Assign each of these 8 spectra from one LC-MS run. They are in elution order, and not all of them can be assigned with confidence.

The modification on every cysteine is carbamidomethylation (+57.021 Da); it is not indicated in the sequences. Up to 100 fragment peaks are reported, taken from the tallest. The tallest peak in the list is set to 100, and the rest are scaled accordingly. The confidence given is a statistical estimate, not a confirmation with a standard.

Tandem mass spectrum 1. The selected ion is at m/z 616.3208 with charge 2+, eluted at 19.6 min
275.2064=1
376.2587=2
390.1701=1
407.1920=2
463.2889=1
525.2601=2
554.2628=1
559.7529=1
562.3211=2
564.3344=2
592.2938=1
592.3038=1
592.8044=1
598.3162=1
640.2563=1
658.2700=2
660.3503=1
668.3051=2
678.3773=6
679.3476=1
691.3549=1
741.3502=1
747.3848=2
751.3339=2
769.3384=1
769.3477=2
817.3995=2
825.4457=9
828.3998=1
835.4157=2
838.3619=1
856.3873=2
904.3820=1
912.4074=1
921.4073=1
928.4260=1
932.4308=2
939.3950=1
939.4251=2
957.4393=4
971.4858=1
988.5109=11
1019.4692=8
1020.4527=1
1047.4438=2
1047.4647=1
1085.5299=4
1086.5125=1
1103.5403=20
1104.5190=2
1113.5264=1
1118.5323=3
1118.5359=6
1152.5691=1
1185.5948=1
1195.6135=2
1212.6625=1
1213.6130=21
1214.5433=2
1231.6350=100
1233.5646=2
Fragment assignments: 1019.4692 is y10, 1085.5299 is b11, 1118.5323 is y11, 562.3211 is y5, 932.4308 is y9, 817.3995 is y8-18, 835.4157 is y8, 691.3549 is y6
Rank 1: IVSD(-18.01)SGETVNTK (0.25); IVS(-18.01)DSGETVNTK (0.10)
The site of the modification is ambiguous.

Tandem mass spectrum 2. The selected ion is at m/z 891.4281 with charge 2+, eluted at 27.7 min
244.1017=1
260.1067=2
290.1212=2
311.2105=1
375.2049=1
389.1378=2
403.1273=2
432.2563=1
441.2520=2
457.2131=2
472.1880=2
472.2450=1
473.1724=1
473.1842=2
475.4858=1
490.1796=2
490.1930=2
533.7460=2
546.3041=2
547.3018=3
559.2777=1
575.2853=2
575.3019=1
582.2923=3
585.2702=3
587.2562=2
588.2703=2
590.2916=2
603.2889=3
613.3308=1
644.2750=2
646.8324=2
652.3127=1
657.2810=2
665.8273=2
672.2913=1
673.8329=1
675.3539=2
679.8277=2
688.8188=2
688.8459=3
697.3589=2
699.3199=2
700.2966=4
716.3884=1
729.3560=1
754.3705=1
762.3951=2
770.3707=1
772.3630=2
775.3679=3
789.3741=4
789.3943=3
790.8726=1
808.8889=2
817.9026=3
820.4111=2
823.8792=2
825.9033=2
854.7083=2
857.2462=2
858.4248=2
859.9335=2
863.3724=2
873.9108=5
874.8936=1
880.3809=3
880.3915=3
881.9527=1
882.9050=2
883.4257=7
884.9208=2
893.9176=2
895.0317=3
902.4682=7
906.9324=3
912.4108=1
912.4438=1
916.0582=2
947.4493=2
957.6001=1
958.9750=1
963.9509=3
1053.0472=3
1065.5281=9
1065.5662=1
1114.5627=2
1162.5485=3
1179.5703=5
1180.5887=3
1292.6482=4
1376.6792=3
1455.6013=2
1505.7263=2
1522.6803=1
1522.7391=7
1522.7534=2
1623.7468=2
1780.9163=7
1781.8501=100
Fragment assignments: 1781.8501 is prec, 1065.5281 is y8, 902.4682 is y7, 1179.5703 is y9, 1292.6482 is y10, 700.2966 is b6-17, 1162.5485 is y9-17, 1376.6792 is y11-17, 688.8459 is y11-17^2, 789.3943 is y6, 585.2702 is b5-18, 880.3915 is b7, 603.2889 is b5, 772.3630 is y6-17, 1505.7263 is y12-17, 490.1930 is b4, 825.9033 is y13^2, 675.3539 is y5, 697.3589 is y11^2, 1522.7534 is y12, 882.9050 is prec-17^2, 260.1067 is b2, 472.1880 is b4-18, 863.3724 is b7-17, 699.3199 is b6-18, 546.3041 is y4, 590.2916 is y9^2, 575.2853 is a5, 646.8324 is y10^2, 473.1724 is b4-17, 432.2563 is y3
Rank 1: MQETLNYINENKQ(+0.98)R (0.95)
Calculated monoisotopic mass: 1780.8414 Da
Error: +0.1 ppm
Explained intensity: 56%

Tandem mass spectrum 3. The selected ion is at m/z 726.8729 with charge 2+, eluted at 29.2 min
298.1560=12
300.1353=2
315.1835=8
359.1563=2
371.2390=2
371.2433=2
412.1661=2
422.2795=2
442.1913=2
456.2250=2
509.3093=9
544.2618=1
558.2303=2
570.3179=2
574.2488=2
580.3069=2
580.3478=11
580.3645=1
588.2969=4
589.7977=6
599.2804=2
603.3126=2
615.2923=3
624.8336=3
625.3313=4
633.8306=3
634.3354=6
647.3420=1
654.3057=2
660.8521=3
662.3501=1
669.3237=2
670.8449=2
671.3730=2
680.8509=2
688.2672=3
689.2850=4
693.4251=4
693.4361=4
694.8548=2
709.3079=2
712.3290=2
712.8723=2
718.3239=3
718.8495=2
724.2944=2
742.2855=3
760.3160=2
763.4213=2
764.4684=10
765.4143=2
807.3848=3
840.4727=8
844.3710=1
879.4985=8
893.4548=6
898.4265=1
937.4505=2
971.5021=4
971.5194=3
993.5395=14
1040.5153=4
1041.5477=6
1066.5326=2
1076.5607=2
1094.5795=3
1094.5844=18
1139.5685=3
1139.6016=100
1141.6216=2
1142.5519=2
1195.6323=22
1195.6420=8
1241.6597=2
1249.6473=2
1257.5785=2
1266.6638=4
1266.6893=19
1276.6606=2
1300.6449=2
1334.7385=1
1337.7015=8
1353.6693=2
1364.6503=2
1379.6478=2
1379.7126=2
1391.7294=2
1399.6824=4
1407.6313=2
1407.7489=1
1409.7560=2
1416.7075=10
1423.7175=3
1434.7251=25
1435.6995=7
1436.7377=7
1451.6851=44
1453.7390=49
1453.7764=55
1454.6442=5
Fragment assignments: 1195.6323 is y11, 1094.5844 is y10, 993.5395 is y9, 580.3478 is y5, 764.4684 is y7, 509.3093 is y4, 1337.7015 is y13, 879.4985 is y8, 589.7977 is y11-17^2, 689.2850 is b7, 625.3313 is y12-17^2, 1266.6638 is y12, 693.4251 is y6, 624.8336 is y12-18^2, 633.8306 is y12^2, 660.8521 is y13-17^2, 422.2795 is y3, 1249.6473 is y12-17, 760.3160 is b8, 574.2488 is b6, 1076.5607 is y10-18, 359.1563 is b4, 442.1913 is b5-18
Rank 1: N(+0.98)AATTNDAIASFKK (0.95)
Calculated monoisotopic mass: 1451.7256 Da
Error: +3.9 ppm
Explained intensity: 22%

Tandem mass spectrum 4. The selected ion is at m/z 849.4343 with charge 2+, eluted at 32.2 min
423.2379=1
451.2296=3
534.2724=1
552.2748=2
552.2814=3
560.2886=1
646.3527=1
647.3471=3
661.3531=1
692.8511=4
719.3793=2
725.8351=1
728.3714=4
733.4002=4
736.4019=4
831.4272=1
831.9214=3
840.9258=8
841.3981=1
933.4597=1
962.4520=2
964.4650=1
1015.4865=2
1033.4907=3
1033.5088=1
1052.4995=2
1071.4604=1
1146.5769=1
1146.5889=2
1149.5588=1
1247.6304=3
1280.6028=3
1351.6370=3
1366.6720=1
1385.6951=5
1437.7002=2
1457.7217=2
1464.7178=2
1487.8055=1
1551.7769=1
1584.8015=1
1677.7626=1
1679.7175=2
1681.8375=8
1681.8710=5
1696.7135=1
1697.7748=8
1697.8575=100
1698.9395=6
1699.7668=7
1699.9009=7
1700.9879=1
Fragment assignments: 1697.8575 is prec, 840.9258 is prec-17^2, 692.8511 is y13^2, 733.4002 is y7, 736.4019 is b7, 728.3714 is y14^2, 647.3471 is b6-18, 1247.6304 is y12, 1033.4907 is y10, 1351.6370 is b13, 1280.6028 is b12, 451.2296 is b4, 552.2748 is b5, 962.4520 is y9, 1052.4995 is b10, 1464.7178 is b14, 1437.7002 is y14-18, 1015.4865 is y10-18, 423.2379 is a4, 1366.6720 is y13-18, 534.2724 is b5-18, 646.3527 is y6, 1149.5588 is b11, 1551.7769 is b15, 1146.5769 is y11
Rank 1: ELAHTIANN(+0.98)SPMAISK (0.60); ELAHTIAN(+0.98)NSPMAISK (0.40)
The site of the modification is ambiguous.

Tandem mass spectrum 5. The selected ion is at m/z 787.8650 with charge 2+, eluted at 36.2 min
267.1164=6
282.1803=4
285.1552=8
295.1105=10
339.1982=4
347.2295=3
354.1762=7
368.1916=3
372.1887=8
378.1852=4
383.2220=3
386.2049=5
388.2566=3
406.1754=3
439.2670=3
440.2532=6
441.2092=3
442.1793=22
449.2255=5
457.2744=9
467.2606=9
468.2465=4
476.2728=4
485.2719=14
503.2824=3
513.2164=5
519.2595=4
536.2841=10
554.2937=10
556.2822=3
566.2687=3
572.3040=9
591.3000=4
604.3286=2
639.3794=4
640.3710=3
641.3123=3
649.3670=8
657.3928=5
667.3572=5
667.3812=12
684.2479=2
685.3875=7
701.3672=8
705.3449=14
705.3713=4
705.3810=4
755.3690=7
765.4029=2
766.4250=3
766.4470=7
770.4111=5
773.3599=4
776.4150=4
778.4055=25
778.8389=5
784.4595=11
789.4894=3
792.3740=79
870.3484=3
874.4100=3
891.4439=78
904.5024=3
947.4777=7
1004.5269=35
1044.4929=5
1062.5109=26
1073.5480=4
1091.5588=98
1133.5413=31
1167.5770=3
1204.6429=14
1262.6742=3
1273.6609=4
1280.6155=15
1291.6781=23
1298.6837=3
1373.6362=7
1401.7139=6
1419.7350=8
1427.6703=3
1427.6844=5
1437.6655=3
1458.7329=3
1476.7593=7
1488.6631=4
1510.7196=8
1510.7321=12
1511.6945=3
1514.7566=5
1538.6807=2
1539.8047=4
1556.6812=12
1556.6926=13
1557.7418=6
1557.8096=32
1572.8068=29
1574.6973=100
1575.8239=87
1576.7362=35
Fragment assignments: 1133.5413 is y12, 1062.5109 is y11, 442.1793 is b3, 1280.6155 is y13, 705.3449 is y14-18^2, 485.2719 is y5-18, 295.1105 is b2, 947.4777 is y10, 267.1164 is a2, 513.2164 is b4, 1044.4929 is y11-18, 1427.6844 is y14, 776.4150 is y8, 705.3810 is y7, 503.2824 is y5, 870.3484 is b8, 388.2566 is y4, 604.3286 is y6
Rank 1: M(+15.99)FFAN(+0.98)GNATTDAIGK (0.80); M(+15.99)FFANGN(+0.98)ATTDAIGK (0.10)
The site of the modification is ambiguous.

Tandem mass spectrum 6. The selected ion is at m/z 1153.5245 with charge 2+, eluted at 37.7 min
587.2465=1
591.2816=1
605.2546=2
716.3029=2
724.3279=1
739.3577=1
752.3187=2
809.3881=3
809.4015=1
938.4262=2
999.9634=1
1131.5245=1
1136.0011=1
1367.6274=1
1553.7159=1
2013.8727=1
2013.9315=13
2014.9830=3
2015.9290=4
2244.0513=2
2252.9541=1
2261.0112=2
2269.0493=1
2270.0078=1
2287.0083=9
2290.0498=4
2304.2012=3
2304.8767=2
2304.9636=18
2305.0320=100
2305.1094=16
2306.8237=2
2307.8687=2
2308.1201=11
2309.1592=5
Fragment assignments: 2013.9315 is y19, 809.3881 is y7, 752.3187 is b6, 938.4262 is y8, 605.2546 is b5, 591.2816 is y5, 724.3279 is a6, 587.2465 is b5-18
Rank 1: EYPNTFTSGSANVQ(+0.98)AFNNSTR (0.70)

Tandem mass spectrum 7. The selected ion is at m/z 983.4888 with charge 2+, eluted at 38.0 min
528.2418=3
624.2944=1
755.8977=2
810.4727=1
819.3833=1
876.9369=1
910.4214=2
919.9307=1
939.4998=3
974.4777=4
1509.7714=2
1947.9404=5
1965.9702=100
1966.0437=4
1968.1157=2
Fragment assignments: 1965.9702 is prec, 974.4777 is prec-18^2, 528.2418 is b5, 939.4998 is y8, 1509.7714 is y14, 910.4214 is b17^2, 810.4727 is y7, 624.2944 is b6-17, 876.9369 is y16^2
Rank 1: NVQDAIADAEQ(+0.98)RGEHALK (0.85)
Calculated monoisotopic mass: 1964.9552 Da
Error: +4.0 ppm
Explained intensity: 89%

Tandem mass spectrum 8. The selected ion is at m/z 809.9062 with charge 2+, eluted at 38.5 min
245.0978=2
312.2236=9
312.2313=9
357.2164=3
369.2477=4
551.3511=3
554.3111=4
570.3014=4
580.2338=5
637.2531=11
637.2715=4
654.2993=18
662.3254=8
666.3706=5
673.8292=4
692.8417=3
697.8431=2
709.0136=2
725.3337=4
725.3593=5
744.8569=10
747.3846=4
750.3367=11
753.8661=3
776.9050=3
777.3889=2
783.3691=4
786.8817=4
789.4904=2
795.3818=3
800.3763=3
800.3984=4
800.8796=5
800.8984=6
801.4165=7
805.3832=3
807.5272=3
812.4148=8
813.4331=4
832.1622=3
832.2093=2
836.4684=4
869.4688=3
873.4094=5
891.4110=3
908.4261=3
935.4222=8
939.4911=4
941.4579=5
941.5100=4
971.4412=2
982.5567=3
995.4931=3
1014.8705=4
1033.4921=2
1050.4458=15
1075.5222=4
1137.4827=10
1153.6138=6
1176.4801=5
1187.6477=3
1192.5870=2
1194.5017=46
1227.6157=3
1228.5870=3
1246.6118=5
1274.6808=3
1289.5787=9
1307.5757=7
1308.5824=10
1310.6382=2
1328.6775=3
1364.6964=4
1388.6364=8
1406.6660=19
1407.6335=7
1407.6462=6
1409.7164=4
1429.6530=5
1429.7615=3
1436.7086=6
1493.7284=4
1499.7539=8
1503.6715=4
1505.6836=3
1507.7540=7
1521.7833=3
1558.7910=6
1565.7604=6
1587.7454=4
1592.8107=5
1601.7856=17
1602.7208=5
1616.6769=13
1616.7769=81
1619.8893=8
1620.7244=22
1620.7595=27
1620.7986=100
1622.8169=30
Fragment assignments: 1194.5017 is y11, 1406.6660 is y13, 654.2993 is y12^2, 1050.4458 is y9, 750.3367 is y6, 637.2531 is y5, 744.8569 is y14-17^2, 1137.4827 is y10, 1308.5824 is y12 iso1, 312.2313 is b3, 1289.5787 is y12-18, 1388.6364 is y13-18, 935.4222 is y8, 1307.5757 is y12, 1153.6138 is b12, 800.8984 is prec-18^2, 666.3706 is b7-18, 580.2338 is y4, 1176.4801 is y11-18, 369.2477 is int. VVIG, 551.3511 is b6-18, 357.2164 is int. VIGS, 982.5567 is b10, 869.4688 is b9
Rank 1: IVVIGSN(+0.98)GQLGNCMR (0.98)
Calculated monoisotopic mass: 1617.7967 Da
Error: +0.7 ppm
Explained intensity: 29%

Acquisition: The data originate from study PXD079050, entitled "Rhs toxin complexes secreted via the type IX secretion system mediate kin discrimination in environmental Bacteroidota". The sample is from Chryseobacterium nematophagum. Recorded for this sample: material: culture supernatant (secreted proteins); time: overnight culture; extract: TCA precipitation. Cleavage enzyme: trypsin. Source instrument: timsTOF HT.